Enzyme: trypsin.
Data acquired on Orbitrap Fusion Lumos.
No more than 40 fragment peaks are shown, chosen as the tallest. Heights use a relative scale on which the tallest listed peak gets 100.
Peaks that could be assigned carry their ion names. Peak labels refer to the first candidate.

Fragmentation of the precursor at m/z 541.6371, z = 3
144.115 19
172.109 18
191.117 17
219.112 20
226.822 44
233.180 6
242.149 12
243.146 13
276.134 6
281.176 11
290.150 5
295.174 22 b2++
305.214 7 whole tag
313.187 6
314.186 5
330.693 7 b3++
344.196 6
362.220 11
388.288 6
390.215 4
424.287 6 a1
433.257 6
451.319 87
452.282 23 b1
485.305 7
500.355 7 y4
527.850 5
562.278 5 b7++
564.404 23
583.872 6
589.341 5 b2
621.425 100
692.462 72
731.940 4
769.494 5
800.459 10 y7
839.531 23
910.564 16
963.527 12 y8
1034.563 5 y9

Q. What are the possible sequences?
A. [TMTpro]-FHAYGQDLIVR [99%]

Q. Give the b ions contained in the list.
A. b1, b2, b3 and b7.

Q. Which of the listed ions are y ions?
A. y4, y7, y8 and y9.

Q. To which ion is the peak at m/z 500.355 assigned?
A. The peak at m/z 500.355 is y4: the last 4 residues (LIVR), charge 1+.